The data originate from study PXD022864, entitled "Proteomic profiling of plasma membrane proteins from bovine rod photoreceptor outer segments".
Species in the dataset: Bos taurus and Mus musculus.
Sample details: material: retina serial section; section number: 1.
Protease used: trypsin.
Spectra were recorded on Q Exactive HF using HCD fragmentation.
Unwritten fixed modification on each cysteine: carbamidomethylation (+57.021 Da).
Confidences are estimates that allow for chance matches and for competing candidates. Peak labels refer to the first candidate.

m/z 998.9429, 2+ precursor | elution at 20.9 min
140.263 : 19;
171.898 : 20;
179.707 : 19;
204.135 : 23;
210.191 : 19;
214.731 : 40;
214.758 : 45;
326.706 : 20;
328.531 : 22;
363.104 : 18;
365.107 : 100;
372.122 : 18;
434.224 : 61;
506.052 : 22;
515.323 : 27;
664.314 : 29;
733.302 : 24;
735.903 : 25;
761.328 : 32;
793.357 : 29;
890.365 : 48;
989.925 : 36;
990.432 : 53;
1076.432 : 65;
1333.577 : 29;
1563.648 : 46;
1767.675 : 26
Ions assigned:
204.135	y2
434.224	y4
664.314	y6
793.357	y7
761.328	b7
890.365	b8
1076.432	b10
1333.577	b12
1563.648	b14
989.925	parent-H2O++
990.432	parent-NH3++
Matches: {"RGEMTGEEGEKETETEGK": "90%"}
Calculated mass: 1995.8691 Da
Matched intensity: 49%
Bonds covered: 7 of 17
Species: Mus musculus
Neutral mass: 1995.871 Da